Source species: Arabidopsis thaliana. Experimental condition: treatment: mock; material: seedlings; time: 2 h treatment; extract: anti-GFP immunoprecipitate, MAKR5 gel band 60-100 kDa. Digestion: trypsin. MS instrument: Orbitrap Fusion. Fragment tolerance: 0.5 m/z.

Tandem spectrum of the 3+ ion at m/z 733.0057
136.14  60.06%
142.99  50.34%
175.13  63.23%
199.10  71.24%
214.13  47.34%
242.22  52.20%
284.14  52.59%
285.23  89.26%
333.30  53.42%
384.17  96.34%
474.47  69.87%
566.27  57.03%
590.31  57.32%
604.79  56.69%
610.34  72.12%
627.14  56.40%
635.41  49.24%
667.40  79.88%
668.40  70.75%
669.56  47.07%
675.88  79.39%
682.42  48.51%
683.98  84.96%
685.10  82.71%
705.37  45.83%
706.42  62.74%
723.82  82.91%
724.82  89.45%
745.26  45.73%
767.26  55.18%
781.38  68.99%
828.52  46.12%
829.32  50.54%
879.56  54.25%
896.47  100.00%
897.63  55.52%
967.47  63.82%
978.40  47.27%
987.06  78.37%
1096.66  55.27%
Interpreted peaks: [(136.14, "imm Y"), (175.13, "y1"), (214.13, "b3"), (285.23, "b4"), (333.30, "y3"), (384.17, "b5"), (610.34, "y6"), (667.40, "y7"), (781.38, "y8"), (828.52, "y16²⁺"), (896.47, "y9"), (897.63, "y9 iso1"), (967.47, "y10")]
Candidate peptides:
  AAAAVASTLESEEADNGGGYSAR (confidence 99%)
Molecular formula: C89H141N27O38; Calculated mass: 2195.9931 Da; Mass error: +1.0 ppm; Explained intensity: 35%; Cleavages seen: 11 of 22; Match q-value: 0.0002; Residues whose order the peaks leave open: A6-S7, T8-E13, G18-Y20, S21-A22